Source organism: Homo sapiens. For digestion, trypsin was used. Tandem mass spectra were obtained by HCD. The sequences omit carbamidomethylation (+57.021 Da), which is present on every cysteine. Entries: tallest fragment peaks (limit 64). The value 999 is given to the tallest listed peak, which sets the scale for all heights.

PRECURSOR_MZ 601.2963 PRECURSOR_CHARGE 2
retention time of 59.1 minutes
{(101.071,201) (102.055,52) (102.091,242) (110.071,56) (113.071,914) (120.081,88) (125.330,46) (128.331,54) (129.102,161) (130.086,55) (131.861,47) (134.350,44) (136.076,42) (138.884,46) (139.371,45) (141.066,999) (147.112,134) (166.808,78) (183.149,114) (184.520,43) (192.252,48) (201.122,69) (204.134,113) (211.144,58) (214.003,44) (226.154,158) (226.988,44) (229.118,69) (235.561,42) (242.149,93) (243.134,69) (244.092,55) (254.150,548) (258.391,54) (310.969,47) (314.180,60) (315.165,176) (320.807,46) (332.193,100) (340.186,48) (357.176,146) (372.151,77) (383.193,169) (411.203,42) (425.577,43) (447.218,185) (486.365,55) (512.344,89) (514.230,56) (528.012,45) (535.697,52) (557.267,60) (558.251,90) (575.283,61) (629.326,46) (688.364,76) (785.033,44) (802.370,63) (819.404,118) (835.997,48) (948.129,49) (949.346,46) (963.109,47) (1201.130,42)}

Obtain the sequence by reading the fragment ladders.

The precursor has m/z 601.2963 and charge 2+, which gives a neutral mass of 1200.578 Da.

y ladder as read from the C-terminus, with water plus a proton (19.018) as the base:
y1 147.112: +128.094 = K
y2 204.134: +57.022 = G
y3 332.193: +128.059 = Q
y4 447.218: +115.025 = D
y5 575.283: +128.065 = Q
y6 688.364: +113.081 = L/I
y7 819.404: +131.040 = M
Intact peptide (MH+) less the final y ion: 382.18 = an unresolved gap

Here is the b series, read from the N-terminus and starting from a proton (1.007):
b1 141.066: +140.059 = P with the terminal +43.01
b2 254.150: +113.084 = L/I
b3 383.193: +129.043 = E
b4 514.230: +131.037 = M

For the matched peptide, [Carbamyl]-PLEMLQDQGK, the calculated mass is 1200.581 Da. Caveat: nothing in these steps tells L from I.

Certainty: almost certain
Identified fragments: Imm-Q 101.07 | Imm-E 102.06 | a1 113.07 | y1-H2O 129.10 | y1-NH3 130.09 | b1 141.07 | y1 147.11 | y2 204.13 | a2 226.15 | internal LQ 242.15 | internal LE 243.13 | internal QD 244.09 | b2 254.15 | y3-H2O 314.18 | y3-NH3 315.17 | y3 332.19 | internal LQD 357.18 | internal QDQ 372.15 | b3 383.19 | y4 447.22 | b4 514.23 | y5-H2O 557.27 | y5-NH3 558.25 | y5 575.28 | y6 688.36 | y7-NH3 802.37 | y7 819.40